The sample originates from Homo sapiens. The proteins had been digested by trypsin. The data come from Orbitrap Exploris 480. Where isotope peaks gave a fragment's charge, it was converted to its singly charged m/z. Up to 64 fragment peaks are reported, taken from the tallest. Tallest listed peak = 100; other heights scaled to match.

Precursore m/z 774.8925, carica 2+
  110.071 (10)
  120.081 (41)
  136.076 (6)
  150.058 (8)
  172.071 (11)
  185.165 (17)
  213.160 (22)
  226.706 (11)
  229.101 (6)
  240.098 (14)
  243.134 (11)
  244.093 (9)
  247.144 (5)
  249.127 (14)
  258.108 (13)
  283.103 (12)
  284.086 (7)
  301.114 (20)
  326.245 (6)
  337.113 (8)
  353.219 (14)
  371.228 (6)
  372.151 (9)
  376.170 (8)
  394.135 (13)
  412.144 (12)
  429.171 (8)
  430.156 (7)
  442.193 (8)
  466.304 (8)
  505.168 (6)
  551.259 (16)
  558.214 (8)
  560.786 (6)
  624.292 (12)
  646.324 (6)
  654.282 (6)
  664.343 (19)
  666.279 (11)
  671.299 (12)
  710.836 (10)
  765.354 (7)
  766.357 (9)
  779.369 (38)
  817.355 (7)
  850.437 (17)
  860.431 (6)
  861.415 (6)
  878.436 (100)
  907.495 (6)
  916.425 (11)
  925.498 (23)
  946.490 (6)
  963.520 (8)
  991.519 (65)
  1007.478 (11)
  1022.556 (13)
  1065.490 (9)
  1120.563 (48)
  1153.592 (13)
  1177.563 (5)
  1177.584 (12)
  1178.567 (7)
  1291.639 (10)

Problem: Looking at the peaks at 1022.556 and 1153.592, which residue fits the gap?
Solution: The gap is 131.036, which matches methionine (M), residue mass 131.040.

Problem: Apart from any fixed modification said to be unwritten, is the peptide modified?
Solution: No modification to report.

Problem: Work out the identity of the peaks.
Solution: 150.058 y1, 249.127 y2, 624.292 y5, 213.160 b2, 326.245 b3, 925.498 b10, 1022.556 b11, 1153.592 b12, 466.304 b5-18, 907.495 b10-18, 185.165 a2, 258.108 ADA internal, 376.170 PMF internal, 442.193 PSADA internal, 120.081 imm(F)

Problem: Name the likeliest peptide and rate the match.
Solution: VIISAPSADAPMFVM
Confidence in the match: secure